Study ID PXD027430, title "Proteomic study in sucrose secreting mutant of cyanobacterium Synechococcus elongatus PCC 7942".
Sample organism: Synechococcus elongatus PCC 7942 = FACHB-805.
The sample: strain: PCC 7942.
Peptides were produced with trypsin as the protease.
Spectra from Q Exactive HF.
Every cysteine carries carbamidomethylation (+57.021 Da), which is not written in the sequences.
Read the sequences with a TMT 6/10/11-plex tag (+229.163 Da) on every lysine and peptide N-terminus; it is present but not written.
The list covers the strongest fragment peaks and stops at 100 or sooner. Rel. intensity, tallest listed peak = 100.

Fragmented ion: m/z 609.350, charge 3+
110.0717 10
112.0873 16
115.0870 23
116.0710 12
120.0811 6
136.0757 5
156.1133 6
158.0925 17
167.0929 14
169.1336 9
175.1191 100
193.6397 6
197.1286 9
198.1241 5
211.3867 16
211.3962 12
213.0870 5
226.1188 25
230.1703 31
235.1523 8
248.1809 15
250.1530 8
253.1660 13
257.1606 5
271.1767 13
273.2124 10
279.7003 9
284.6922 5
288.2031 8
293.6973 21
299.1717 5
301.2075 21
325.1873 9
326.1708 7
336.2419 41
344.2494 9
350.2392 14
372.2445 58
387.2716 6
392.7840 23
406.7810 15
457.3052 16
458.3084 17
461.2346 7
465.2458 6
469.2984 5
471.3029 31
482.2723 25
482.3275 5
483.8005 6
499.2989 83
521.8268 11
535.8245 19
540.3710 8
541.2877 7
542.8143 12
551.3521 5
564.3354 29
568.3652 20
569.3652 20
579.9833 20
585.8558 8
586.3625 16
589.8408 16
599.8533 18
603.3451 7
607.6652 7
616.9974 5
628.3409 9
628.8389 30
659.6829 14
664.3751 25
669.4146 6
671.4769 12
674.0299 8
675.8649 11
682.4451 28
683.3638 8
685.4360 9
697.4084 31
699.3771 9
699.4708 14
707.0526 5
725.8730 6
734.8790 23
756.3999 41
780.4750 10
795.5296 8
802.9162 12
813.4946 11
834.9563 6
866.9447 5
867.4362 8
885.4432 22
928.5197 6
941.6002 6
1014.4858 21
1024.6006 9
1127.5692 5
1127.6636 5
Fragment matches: 175.12 y1 +R, 499.30 y4 +PQV, 250.15 y4(2+), 628.34 y5 +E, 699.38 y6 +A, 756.40 y7 +G, 885.44 y8 +E, 1014.49 y9 +E, 1127.57 y10 +I, 193.64 b1(2+) +R, 293.70 b3(2+) +LS, 699.47 b4 +L, 350.24 b4(2+), 406.78 b5(2+) +I, 941.60 b6 +E, 471.30 b6(2+), 535.82 b7(2+) +E, 1127.66 b8 +G, 564.34 b8(2+), 599.85 b9(2+) +A, 664.38 b10(2+) +E, 158.09 y1-17, 257.16 y2-17, 482.27 y4-17, 867.44 y8-18, 482.33 b2-17, 569.37 b3-17, 284.69 b3-18(2+), 682.45 b4-17, 795.53 b5-17, 671.48 a4, 603.35 precursor-18(3+), 198.12 int PQ-28, 226.12 int PQ, 325.19 int PQV, 112.09 immonium R-17, 230.17 cleaved tag
Best candidate: RLSLIEEGAEPQVR
Estimated confidence: 99%
Modified residues: only the fixed ones
Elemental formula: C76[13C]4H137N22[15N]O25
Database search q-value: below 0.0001
Order not fixed by the main ion series: L2-S3, P11-V13